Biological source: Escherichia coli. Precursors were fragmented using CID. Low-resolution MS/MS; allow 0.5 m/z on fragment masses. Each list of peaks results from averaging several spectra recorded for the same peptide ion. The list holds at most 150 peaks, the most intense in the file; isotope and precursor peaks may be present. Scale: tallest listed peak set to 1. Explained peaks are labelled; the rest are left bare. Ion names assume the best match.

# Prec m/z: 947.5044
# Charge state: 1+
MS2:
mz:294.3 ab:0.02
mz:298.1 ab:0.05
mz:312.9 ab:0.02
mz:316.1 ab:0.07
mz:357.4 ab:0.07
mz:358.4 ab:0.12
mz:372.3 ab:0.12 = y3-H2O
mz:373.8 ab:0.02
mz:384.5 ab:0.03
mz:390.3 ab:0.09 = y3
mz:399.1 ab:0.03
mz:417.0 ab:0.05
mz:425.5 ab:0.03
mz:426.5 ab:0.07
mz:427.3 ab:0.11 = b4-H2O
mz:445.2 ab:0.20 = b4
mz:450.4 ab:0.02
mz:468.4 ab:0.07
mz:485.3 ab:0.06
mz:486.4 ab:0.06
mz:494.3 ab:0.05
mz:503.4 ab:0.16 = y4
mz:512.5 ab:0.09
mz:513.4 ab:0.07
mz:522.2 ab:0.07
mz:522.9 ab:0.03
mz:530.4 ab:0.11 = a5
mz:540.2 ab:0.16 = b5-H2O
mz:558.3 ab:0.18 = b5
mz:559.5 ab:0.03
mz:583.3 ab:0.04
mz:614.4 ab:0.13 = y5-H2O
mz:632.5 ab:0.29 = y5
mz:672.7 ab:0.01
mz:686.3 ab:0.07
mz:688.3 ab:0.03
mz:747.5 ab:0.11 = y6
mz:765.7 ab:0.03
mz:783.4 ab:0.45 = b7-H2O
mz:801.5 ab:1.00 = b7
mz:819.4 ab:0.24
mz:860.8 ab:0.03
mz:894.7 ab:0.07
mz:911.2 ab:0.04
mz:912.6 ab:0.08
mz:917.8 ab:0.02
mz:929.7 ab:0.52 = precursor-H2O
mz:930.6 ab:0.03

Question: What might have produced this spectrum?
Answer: SLDEIKDK (99%)

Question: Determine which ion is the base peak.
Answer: That's b7 at m/z 801.5, in other words the first 7 residues (SLDEIKD), charge 1+.